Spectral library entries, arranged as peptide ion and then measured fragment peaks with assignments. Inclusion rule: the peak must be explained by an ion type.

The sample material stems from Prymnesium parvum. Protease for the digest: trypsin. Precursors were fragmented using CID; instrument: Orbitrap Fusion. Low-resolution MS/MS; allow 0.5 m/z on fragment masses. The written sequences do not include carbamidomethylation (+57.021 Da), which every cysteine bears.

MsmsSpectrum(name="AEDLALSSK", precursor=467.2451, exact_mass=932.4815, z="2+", mz=[173.07,201.06,234.12,316.13,321.24,401.16,429.23,430.23,434.25,435.20,458.23,482.25,500.26,501.32,505.30,506.33,601.32,613.33,614.36,618.35,619.43,700.41,733.40,734.42], RelativeIntensity=[21,50,6,17,29,7,17,3,23,5,18,2,15,4,31,8,9,14,4,15,5,3,100,44], label=["a_2","b_2","y_2","b_3","y_3","a_4","b_4","b_4 iso1","y_4","y_4 iso1","parent-H2O^2","b_5-H2O","b_5","b_5 iso1","y_5","y_5 iso1","y_6-NH3","b_6","b_6 iso1","y_6","y_6 iso1","b_7","y_7","y_7 iso1"])
How sure: 0.99